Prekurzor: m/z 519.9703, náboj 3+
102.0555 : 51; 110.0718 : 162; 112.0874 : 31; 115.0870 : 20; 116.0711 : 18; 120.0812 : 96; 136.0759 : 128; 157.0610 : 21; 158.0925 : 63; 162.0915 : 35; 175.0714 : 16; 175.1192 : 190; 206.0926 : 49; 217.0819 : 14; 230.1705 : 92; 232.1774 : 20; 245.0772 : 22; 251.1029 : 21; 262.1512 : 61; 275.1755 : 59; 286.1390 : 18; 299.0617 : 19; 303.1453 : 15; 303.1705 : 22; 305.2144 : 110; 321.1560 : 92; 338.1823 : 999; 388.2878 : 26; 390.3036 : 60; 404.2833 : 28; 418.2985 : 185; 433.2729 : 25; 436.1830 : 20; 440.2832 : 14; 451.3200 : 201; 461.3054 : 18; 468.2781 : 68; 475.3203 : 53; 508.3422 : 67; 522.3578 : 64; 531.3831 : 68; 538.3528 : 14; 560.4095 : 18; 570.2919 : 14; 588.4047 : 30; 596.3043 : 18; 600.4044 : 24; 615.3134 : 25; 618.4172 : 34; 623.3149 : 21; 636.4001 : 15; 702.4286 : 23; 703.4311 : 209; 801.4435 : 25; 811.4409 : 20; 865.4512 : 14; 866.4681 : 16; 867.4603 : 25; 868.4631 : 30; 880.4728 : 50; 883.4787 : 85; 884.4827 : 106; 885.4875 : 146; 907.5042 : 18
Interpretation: [TMTpro]-LLSSSDEAK[TMTpro] 0.99
Modified residues: a TMTpro tag on the N-terminus and a TMTpro tag on K9 | Theoretical neutral mass: 1556.8907 Da | Share of listed intensity explained: 19% | Bond coverage: 6 of 8 | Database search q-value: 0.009 | Taxon: Arabidopsis thaliana | Observed mass: 1556.889 Da | Residues the ladder does not order: S4-D6
Peak assignments: 451.3200: y1 | 522.3578: y2 | 418.2985: b1 | 531.3831: b2 | 618.4172: b3 | 907.5042: b6 | 600.4044: b3-H2O | 390.3036: a1 | 102.0555: immonium E | 305.2144: whole tag

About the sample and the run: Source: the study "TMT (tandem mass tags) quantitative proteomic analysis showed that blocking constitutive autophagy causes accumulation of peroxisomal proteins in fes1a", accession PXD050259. The sample was prepared from Arabidopsis thaliana. The sample: material: seedlings; medium: MS solid medium. The protease here was trypsin. Note that the data were acquired on Q Exactive HF with HCD fragmentation.